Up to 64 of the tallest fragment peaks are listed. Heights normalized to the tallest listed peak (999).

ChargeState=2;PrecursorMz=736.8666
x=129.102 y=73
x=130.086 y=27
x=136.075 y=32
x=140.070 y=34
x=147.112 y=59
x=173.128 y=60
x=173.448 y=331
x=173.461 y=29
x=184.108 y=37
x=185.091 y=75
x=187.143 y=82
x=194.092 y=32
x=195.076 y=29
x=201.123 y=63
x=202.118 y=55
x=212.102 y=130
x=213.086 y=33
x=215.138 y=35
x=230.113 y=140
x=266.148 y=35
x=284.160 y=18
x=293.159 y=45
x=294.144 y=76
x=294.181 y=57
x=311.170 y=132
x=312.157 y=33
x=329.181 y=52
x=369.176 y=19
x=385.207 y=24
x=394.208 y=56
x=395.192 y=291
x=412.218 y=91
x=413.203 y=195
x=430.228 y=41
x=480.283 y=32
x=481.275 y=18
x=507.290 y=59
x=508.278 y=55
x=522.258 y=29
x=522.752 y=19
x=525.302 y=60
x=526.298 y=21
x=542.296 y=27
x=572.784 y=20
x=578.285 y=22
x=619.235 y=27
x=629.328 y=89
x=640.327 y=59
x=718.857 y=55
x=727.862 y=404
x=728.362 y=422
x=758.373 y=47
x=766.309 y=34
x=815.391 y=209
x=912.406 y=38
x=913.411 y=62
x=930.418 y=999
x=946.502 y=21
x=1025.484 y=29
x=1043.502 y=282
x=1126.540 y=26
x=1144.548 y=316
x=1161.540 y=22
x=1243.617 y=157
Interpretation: QTVTIDGESFTFK
Confidence: very strong, 99%
Elemental formula: C66H101N15O23
Theoretical neutral mass: 1471.7195 Da
Precursor mass error: -0.6 ppm
Matched intensity: 74%
Cleavages seen: 10 of 12
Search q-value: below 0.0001
Observed mass: 1471.719 Da
Order not shown by the fragments: Q1-T2, F10-T11
Peak labels: y1-18 = 129.102, y1-17 = 130.086, y1 = 147.112, internal-TV-28 = 173.128, internal-TI-28 = 187.143, internal-TV = 201.123, a2 = 202.118, b2-18 = 212.102, b2-17 = 213.086, internal-TI = 215.138, b2 = 230.113, y2 = 294.181, b3-18 = 311.170, b3-17 = 312.157, b3 = 329.181, b4-18 = 412.218, b4-17 = 413.203, b4 = 430.228, y9^2+ = 522.258, b5-18 = 525.302, y4 = 542.296, y10^2+ = 572.784, y5 = 629.328, b6-18 = 640.327, parent-18^2+ = 727.862, parent-18^2+ isotope = 728.362, y6 = 758.373, y7 = 815.391, y8-18 = 912.406, y8 = 930.418, y9-18 = 1025.484, y9 = 1043.502, y10-18 = 1126.540, y10 = 1144.548, b11-18 = 1161.540, y11 = 1243.617

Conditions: Recorded for this sample: material: cell lysate; treatment: vehicle (DMSO); time: 4 h. enzyme=trypsin. The mass spectrometer was Orbitrap Fusion.